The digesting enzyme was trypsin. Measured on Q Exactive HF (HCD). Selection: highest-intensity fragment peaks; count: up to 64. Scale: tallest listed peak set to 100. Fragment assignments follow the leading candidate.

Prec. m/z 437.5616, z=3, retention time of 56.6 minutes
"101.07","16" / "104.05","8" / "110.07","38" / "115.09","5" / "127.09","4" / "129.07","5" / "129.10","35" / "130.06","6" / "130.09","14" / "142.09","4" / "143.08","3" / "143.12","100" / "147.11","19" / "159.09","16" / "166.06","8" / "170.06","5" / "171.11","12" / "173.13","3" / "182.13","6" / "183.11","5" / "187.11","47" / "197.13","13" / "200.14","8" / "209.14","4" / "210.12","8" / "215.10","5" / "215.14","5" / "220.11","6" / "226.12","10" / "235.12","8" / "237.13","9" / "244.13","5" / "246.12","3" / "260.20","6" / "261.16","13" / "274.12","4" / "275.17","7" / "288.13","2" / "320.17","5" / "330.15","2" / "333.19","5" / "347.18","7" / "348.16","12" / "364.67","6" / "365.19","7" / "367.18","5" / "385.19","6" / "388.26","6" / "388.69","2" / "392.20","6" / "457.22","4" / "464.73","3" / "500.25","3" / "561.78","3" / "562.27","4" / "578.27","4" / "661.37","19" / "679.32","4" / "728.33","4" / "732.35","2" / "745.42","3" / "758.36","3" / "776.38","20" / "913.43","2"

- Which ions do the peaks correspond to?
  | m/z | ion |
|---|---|
| 101.07 | Imm-Q |
| 104.05 | Imm-M |
| 110.07 | Imm-H |
| 129.10 | y1-H2O |
| 130.09 | y1-NH3 |
| 143.12 | a2 |
| 147.11 | y1 |
| 159.09 | Imm-W |
| 171.11 | b2 |
| 209.14 | int(VH-CO) |
| 235.12 | int(HP) |
| 237.13 | int(VH) |
| 244.13 | y2-NH3 |
| 261.16 | y2 |
| 288.13 | int(TW) |
| 365.19 | int(QVH) |
| 367.18 | int(PTW-H2O) |
| 385.19 | int(PTW) |
| 388.69 | y6^2 |
| 392.20 | y3 |
| 457.22 | y7^2 |
| 561.78 | y9-H2O^2 |
| 562.27 | y9-NH3^2 |
| 578.27 | y4 |
| 679.32 | y5 |
| 758.36 | y6-H2O |
| 776.38 | y6 |
| 913.43 | y7 |

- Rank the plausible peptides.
    GLQVHPTWMNK - 99%

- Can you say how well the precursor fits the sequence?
  The computed m/z is 437.5607; the error is therefore +2.2 ppm.

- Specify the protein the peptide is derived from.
  Dynein gamma chain, flagellar outer arm (ODA2, Q39575), residues 2071 to 2081 (not unique: other genes encoding it, 1).

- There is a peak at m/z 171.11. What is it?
  Identity of m/z 171.11: b2 - the first 2 residues (GL), charge 1+.

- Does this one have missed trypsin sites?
  It has none.